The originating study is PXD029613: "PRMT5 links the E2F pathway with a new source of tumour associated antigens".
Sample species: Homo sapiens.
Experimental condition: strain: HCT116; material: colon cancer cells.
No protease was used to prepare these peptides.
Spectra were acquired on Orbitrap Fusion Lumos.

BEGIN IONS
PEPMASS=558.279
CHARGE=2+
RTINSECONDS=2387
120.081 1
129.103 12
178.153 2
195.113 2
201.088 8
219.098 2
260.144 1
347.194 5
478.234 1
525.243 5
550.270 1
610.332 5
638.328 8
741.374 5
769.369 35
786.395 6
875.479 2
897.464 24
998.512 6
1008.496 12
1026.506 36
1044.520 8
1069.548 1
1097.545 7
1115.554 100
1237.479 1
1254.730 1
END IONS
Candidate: (pyro)-QEQRIMKEA
Reliability: 99%
Also possible: n/a
Modifications: cyclisation to pyroglutamate on the N-terminus; Molecular formula: C46H78N14O16S; Theoretical neutral mass: 1114.5441 Da; Explained intensity: 86%; Cleavages seen: 6 of 8; Protein match: DDB1- and CUL4-associated factor 13 (DCAF13, Q9NV06); Order not shown by the fragments: Q1-E2, Q3-R4
Fragment annotation:
1115.55 → p
1026.51 → b8
769.37 → b6
897.46 → b7
1008.50 → b8-H2O
201.09 → y2-H2O
638.33 → b5
998.51 → a8
525.24 → b4
610.33 → a5
741.37 → a6
347.19 → y3
875.48 → y7
219.10 → y2
260.14 → internal MK
478.23 → y4